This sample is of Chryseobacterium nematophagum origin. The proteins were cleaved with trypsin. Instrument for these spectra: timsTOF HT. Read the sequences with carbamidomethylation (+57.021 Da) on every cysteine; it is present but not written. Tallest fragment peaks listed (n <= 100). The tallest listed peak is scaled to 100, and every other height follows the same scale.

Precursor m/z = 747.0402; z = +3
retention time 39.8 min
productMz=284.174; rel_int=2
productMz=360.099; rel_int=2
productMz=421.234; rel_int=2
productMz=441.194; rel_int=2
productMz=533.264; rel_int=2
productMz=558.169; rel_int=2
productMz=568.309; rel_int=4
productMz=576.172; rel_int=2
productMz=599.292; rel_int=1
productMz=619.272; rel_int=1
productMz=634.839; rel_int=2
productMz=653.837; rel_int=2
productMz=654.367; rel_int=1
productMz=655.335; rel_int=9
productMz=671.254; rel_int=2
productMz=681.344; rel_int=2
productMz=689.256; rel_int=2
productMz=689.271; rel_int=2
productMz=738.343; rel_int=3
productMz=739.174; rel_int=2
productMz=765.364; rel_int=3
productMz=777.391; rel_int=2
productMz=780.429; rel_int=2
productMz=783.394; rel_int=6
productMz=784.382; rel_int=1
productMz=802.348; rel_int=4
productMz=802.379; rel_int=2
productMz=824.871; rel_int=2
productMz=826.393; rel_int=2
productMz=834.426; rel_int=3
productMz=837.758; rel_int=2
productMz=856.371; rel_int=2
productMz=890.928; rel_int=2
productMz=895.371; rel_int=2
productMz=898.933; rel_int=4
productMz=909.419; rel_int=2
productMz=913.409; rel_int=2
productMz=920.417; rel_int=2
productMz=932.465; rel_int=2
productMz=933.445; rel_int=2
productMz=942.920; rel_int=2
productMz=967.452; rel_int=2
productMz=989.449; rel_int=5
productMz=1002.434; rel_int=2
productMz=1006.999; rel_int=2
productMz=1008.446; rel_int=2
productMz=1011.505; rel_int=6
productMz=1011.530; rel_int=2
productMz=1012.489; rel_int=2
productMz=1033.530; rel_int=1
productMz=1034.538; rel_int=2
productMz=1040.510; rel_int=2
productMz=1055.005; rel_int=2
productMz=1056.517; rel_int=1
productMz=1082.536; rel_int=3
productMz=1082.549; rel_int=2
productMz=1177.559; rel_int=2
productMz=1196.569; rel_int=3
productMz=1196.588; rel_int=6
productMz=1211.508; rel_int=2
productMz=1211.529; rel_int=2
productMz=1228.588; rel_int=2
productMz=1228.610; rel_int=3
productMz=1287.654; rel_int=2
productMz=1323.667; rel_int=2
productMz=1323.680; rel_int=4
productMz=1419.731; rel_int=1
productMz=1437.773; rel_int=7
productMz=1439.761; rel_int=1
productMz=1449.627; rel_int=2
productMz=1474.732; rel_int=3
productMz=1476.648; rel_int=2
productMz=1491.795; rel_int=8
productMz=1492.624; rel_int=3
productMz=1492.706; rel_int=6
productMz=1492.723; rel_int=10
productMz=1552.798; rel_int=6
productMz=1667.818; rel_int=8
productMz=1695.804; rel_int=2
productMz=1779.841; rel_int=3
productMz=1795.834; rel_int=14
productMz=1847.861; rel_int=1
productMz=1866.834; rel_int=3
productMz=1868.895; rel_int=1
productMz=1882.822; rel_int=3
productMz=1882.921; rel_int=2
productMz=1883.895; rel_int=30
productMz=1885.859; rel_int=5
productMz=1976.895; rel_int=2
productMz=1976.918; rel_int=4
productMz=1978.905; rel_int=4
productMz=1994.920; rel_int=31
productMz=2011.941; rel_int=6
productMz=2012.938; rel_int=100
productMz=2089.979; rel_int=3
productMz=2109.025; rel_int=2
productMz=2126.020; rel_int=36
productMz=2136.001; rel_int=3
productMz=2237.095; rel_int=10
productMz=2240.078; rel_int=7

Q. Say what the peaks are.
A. 284.174 -> y2; 421.234 -> y3; 568.309 -> y4; 655.335 -> y5; 783.394 -> y6; 1011.505 -> y8; 1082.536 -> y9; 1196.588 -> y10; 1437.773 -> y12; 1552.798 -> y13; 1667.818 -> y14; 834.426 -> y14²⁺; 898.933 -> y15²⁺; 1883.895 -> y16; 2012.938 -> y17; 2126.020 -> y18; 802.348 -> b7; 1228.610 -> b11; 441.194 -> y7-NH3²⁺; 533.264 -> y9-NH3²⁺; 653.837 -> y11-H2O²⁺; 1779.841 -> y15-NH3; 933.445 -> y16-H2O²⁺; 1994.920 -> y17-H2O; 2109.025 -> y18-NH3; 1055.005 -> y18-NH3²⁺; 1323.680 -> b12-H2O; 784.382 -> b14-NH3²⁺

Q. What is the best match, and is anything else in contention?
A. IIESEDDLKNAIDQSFHHK
Certainty: 99%

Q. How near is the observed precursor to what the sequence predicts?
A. The calculated m/z is 747.0378, so the error is +3.2 ppm.

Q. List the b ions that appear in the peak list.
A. b7 and b11.

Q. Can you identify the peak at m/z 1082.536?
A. At m/z 1082.536 the ion is y9, which denotes the last 9 residues (AIDQSFHHK), charge 1+.